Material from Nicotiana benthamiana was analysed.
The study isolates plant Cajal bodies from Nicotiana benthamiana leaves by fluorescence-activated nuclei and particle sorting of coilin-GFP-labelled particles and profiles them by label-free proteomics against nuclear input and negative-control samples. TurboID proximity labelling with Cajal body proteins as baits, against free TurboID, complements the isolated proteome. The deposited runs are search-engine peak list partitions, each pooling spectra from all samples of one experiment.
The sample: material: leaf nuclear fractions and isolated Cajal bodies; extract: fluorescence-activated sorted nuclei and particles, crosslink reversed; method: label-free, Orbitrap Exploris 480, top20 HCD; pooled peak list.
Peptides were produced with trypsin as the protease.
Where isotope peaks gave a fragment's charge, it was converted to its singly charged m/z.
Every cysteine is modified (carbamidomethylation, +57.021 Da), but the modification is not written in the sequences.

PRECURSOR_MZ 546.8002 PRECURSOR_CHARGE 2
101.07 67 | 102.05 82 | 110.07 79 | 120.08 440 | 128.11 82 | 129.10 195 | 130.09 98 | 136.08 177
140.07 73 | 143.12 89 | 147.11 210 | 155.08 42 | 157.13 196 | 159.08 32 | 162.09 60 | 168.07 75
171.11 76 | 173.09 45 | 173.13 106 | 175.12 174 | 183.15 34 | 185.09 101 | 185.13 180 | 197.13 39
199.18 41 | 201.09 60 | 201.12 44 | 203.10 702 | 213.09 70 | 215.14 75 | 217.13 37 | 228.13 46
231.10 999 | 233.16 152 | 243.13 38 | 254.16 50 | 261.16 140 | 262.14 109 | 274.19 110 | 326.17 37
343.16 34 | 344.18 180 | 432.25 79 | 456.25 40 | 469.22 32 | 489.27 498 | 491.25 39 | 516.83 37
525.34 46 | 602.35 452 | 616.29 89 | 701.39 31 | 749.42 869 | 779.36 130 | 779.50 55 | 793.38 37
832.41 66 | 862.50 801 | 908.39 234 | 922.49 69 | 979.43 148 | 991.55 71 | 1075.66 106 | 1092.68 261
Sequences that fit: {"TEIFIGGLDK": "99%"}
Elemental formula: C50H81N11O16
Precursor error: -0.4 ppm
Share of listed intensity explained: 67%
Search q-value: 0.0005
Neutral mass: 1091.586 Da
Stretches of unproven order: G7-L8
Ion assignments: 147.11 y1, 262.14 y2, 432.25 y4, 489.27 y5, 602.35 y6, 749.42 y7, 862.50 y8, 991.55 y9, 231.10 b2, 344.18 b3, 491.25 b4, 129.10 y1-H2O, 130.09 y1-NH3, 213.09 b2-H2O, 326.17 b3-H2O, 203.10 a2, 143.12 int. IG-CO, 171.11 int. IG, 215.14 int. EI-CO, 228.13 int. IGG, 233.16 int. IF-CO, 243.13 int. EI, 261.16 int. IF, 343.16 int. GGLD, 102.05 immonium E, 120.08 immonium F